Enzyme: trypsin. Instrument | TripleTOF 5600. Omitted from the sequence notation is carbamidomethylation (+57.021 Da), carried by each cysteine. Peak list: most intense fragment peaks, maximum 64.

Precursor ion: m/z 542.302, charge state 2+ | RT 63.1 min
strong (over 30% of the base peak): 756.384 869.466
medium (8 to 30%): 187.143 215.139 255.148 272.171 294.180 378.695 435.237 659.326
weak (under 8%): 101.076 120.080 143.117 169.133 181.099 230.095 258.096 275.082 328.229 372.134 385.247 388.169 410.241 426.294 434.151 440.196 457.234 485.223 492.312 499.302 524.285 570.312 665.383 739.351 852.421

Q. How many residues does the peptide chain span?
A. The peptide has 9 residues.

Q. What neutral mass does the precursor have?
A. From (m/z − 1.00728) × 2 we get 1082.589 Da.

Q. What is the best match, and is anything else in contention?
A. TILPCNLPR (very strong)

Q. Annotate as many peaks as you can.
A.
y(2): 272.17
y(4): 499.30
y(5): 659.33
y(6): 756.38
y(6)²⁺: 378.70
y(7): 869.47
y(7)²⁺: 435.24
b(2): 215.14
y(2)-NH3: 255.15
y(6)-NH3: 739.35
a(2): 187.14
CN internal: 275.08
PCN internal: 372.13